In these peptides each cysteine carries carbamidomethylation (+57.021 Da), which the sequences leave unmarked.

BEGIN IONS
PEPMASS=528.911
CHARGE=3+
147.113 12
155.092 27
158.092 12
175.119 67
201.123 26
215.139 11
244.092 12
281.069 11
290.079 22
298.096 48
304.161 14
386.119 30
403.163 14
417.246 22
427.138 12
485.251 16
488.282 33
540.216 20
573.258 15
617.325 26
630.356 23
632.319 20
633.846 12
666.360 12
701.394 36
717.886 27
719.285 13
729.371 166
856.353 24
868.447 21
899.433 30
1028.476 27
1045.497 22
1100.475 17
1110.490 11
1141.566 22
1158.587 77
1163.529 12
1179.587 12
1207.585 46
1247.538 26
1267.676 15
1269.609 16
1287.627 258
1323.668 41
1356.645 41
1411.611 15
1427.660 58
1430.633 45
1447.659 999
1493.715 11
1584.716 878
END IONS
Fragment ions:
mz,ion
158.092,y1-NH3
175.119,y1
290.079,internal-CE
298.096,b2
403.163,internal-CEL
427.138,b3
485.251,y3
632.319,y4
729.371,y5
856.353,b6
868.447,y6-NH3
1028.476,y7-NH3
1045.497,y7
1100.475,b8
1141.566,y8-NH3
1158.587,y8
1247.538,b9
1269.609,y9-H2O
1287.627,y9
1430.633,y10-NH3
1447.659,y10
1584.716,prec
Proposed sequence: HCELCRPFFYR 99%
Mods: only the fixed ones | Chemical formula: C71H101N21O17S2 | Monoisotopic mass: 1583.7126 Da | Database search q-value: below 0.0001 | Protein's organism: Homo sapiens | Precursor neutral mass: 1583.711 Da | Residues whose order the peaks leave open: C5-R6

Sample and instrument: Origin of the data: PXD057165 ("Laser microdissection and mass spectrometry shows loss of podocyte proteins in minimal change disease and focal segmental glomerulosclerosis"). The biological material was derived from Homo sapiens. FFPE kidney sections on PEN slides, deparaffinized; glomeruli laser-microdissected; proteins extracted by heating at 98°C in Tris/zwittergent, reduced with TCEP, alkylated with iodoacetamide, digested with trypsin/LysC; label-free LC-MS/MS on Q Exactive. Experimental condition: material: kidney glomeruli (laser-microdissected, FFPE biopsy); clinical group: membranous nephropathy. For digestion, trypsin was used. Tandem mass spectra were obtained on Q Exactive.